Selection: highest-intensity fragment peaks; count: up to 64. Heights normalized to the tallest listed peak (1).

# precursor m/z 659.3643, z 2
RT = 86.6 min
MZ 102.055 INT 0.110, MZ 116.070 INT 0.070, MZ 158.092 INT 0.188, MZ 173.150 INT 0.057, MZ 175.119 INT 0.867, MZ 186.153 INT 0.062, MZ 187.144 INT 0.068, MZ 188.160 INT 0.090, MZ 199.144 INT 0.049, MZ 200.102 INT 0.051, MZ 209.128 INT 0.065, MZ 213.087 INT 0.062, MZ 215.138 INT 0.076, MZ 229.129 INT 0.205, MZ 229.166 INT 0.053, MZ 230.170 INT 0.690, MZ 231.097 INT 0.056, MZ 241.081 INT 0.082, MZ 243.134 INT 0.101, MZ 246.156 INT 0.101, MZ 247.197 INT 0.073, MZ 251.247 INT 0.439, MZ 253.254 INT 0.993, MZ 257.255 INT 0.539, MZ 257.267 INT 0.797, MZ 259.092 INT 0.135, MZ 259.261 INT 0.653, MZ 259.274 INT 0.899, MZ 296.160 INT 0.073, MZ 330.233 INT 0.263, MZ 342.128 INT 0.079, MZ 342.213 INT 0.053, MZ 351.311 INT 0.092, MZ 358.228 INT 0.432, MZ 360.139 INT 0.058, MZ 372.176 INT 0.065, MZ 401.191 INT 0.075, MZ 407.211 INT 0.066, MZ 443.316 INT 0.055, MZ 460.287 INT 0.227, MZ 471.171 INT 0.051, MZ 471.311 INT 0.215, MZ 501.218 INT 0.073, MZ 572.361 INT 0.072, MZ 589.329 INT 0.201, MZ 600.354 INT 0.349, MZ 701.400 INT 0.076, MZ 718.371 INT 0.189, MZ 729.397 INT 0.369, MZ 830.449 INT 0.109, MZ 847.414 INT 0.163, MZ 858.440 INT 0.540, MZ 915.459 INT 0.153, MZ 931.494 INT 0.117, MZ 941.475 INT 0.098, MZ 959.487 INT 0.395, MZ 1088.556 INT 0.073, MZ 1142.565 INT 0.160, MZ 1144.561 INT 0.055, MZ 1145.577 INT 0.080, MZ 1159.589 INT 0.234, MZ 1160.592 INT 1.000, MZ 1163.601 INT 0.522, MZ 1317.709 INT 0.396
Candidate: [TMT6plex]-QLEEETLAR, probability 99%
Precursor error: +0.1 ppm
Matched intensity: 43%
Bonds covered: 8 of 8
Protein: Lamin B (MGAL_10B030651, A0A8B6EC67)
Observed mass: 1316.714 Da
Order not shown by the fragments: none
Peak labels:
| m/z | ion |
|---|---|
| 102.055 | imm(E) |
| 158.092 | y1-NH3 |
| 175.119 | y1 |
| 229.129 | y2-NH3 |
| 230.170 | whole tag |
| 246.156 | y2 |
| 330.233 | a1 |
| 342.128 | internal-EET-H2O |
| 342.213 | y3-NH3 |
| 358.228 | b1 |
| 360.139 | internal-EET |
| 372.176 | internal-LEE |
| 443.316 | a2 |
| 460.287 | y4 |
| 471.311 | b2 |
| 501.218 | internal-LEEE |
| 572.361 | a3 |
| 589.329 | y5 |
| 600.354 | b3 |
| 701.400 | a4 |
| 718.371 | y6 |
| 729.397 | b4 |
| 830.449 | a5 |
| 847.414 | y7 |
| 858.440 | b5 |
| 931.494 | a6 |
| 941.475 | b6-H2O |
| 959.487 | b6 |

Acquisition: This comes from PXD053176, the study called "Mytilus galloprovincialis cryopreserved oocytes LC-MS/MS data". The sample analysed here came from Mytilus galloprovincialis. Conditions of this sample: material: oocytes; multiplexed conditions: seawater control, DMSO 1.5 M, ethylene glycol 1.5 M, each cryoprotectant with flash freezing or monitored slow freezing; fraction: 1. Digestion of the proteins employed trypsin. Acquisition was done on LTQ Orbitrap Elite.